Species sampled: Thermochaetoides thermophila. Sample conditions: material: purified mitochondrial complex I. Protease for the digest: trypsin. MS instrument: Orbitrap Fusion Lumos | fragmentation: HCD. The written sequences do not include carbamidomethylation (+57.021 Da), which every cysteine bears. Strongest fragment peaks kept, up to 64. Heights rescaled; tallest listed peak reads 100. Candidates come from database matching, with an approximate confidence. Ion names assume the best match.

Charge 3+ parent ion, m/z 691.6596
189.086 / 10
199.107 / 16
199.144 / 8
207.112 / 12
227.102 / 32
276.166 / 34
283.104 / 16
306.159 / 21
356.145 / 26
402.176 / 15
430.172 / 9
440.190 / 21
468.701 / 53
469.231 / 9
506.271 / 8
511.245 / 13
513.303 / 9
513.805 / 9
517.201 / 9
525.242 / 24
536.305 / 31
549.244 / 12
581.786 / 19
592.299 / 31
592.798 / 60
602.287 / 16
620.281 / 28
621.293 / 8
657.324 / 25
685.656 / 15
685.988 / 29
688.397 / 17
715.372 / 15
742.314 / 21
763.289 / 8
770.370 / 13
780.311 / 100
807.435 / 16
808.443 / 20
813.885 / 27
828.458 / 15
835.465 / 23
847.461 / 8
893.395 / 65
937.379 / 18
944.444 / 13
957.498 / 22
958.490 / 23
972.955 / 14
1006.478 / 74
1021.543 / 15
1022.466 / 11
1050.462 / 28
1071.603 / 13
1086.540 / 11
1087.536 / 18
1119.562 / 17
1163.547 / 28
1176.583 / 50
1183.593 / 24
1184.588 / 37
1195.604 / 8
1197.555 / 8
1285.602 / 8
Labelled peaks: 306.159 [y2 +MR], 549.244 [y4 +NE], 620.281 [y5 +A], 780.311 [y6 +C], 893.395 [y7 +I], 1006.478 [y8 +L], 1119.562 [y9 +I], 1176.583 [y10 +G], 657.324 [y11^2 +H], 770.370 [y13^2 +PE], 813.885 [y14^2 +S], 944.444 [y17^2 +GGF], 972.955 [y18^2 +G], 763.289 [y6-17], 283.104 [b4-17], 430.172 [b5-17], 517.201 [b6-17], 742.314 [b8-18], 440.190 [b9-18^2], 937.379 [b10-17], 468.701 [b10-18^2], 1050.462 [b11-17], 525.242 [b11-18^2], 1163.547 [b12-17], 581.786 [b12-18^2], 685.656 [precursor-18^3], 685.988 [precursor-17^3], 199.107 [internal PE-28], 227.102 [internal PE]
Proposed peptide: QGGGFSPEHGILICANEMR [secure, 99%]
Mods: only the fixed ones
Precursor error: +0.1 ppm
Bond coverage: 13 of 18
Protein: Mitochondrial inner membrane protease ATP23 (CTHT_0022430, G0S437)
Location: 133-151
Measured neutral mass: 2071.957 Da
Residues the ladder does not order: G3-F5, P7-E8, N16-E17, M18-R19